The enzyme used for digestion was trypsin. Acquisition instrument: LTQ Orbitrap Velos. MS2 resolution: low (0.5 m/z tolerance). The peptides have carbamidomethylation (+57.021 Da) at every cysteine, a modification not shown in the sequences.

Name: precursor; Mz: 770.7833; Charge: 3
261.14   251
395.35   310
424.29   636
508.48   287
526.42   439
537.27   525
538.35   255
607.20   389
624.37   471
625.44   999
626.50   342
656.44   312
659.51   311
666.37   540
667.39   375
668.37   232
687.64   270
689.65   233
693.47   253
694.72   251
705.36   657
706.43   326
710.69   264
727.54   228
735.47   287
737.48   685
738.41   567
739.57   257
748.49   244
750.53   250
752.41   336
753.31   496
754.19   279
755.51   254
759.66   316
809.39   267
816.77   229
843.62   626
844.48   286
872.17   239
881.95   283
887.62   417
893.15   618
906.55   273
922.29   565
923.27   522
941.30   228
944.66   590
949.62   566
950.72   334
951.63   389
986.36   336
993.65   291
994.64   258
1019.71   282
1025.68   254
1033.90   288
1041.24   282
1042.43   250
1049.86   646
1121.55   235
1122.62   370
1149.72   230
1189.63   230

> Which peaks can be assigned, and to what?
- y2 +NK, 261.14
- y3 +Y, 424.29
- y4 +I, 537.27
- y5 +E, 666.37
- y6 +A, 737.48
- y9 +ANA, 993.65
- y11 +GA, 1121.55
- y15^2, 759.66
- y17^2 +PA, 843.62
- y18^2 +V, 893.15
- y19^2 +L, 949.62
- y21^2 +SL, 1049.86
- b5, 526.42
- b6 +V, 625.44
- b9 +PAL, 906.55
- b10 +L, 1019.71
- b13^2 +VAG, 624.37
- b14^2 +A, 659.51
- b16^2 +AN, 752.41
- b19^2 +AAE, 887.62
- b21^2 +IY, 1025.68
- y15-H2O^2, 750.53
- b6 isotope, 626.50

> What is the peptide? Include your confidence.
VLSLLVPALLVAGAANAAEIYNK (0.99)